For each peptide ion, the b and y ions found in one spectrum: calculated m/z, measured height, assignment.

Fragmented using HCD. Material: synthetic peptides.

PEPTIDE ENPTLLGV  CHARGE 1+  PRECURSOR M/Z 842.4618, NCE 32
    175.108 -> 5 y2
    244.093 -> 100 b2
    288.192 -> 8 y3
    341.146 -> 8 b3
    401.276 -> 13 y4
    442.193 -> 64 b4
    555.277 -> 62 b5
    599.376 -> 77 y6
    668.361 -> 49 b6
    725.383 -> 8 b7

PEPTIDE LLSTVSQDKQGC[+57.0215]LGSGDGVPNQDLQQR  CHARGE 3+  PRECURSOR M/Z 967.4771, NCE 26
    175.119 -> 2 y1
    227.175 -> 7 b2
    303.178 -> 3 y2
    314.207 -> 3 b3
    415.255 -> 1 b4
    431.236 -> 4 y3
    499.754 -> 33 y8^2
    514.324 -> 4 b5
    544.320 -> 6 y4
    659.347 -> 4 y5
    787.406 -> 5 y6
    844.441 -> 1 b8
    873.920 -> 1 b17^2
    901.449 -> 5 y7
    902.431 -> 5 b18^2
    951.965 -> 3 b19^2
    972.536 -> 1 b9
    998.501 -> 100 y8
    1000.491 -> 10 b20^2
    1028.995 -> 2 y19^2
    1086.509 -> 1 y20^2
    1097.570 -> 2 y9
    1100.595 -> 2 b10
    1154.591 -> 6 y10
    1194.054 -> 9 y22^2
    1243.588 -> 3 y23^2
    1269.618 -> 2 y11
    1294.112 -> 1 y24^2
    1317.647 -> 2 b12
    1326.640 -> 4 y12
    1337.628 -> 7 y25^2
    1413.672 -> 2 y13
    1430.731 -> 2 b13
    1470.693 -> 4 y14
    1902.923 -> 3 b19

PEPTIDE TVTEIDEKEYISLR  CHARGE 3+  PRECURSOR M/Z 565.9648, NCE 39
    175.119 -> 56 y1
    201.123 -> 71 b2
    288.203 -> 12 y2
    302.171 -> 5 b3
    375.235 -> 60 y3
    431.214 -> 2 b4
    454.764 -> 14 y7^2
    488.319 -> 45 y4
    519.285 -> 9 y8^2
    576.798 -> 16 y9^2
    633.340 -> 13 y10^2
    651.382 -> 93 y5
    697.862 -> 4 y11^2
    748.386 -> 9 y12^2
    780.425 -> 100 y6
    908.520 -> 48 y7
    1037.563 -> 34 y8
    1152.589 -> 55 y9
    1265.674 -> 20 y10
    1394.716 -> 2 y11